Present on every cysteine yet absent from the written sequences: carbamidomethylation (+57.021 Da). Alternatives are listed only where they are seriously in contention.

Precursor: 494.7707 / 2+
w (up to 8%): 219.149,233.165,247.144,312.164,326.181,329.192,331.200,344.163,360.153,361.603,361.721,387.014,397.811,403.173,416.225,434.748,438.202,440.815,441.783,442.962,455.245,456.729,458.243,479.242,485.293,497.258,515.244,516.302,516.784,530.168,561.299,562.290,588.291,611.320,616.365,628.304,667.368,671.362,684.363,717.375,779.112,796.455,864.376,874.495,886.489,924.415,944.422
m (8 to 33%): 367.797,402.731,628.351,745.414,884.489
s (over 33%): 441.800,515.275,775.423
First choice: NVFLWPGR
How sure: very high
Modified residues: none
Monoisotopic mass: 987.5290 Da
Error: -2.2 ppm
Backbone bonds with an ion: 5 of 7
Protein: Biosynthetic peptidoglycan transglycosylase (mtgA, B8GYX9)
Location: 115-122
Taxon: Caulobacter vibrioides
Order not shown by the fragments: P6-R8
Ion assignments:
775.423	y6
515.275	y4
628.351	y5
329.192	y3
611.320	y5-NH3
344.163	b3-NH3
312.164	y3-NH3
497.258	y4-H2O
874.495	y7

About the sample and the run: This one is from Caulobacter vibrioides NA1000. Digest: trypsin. Instrument for these spectra: timsTOF Pro.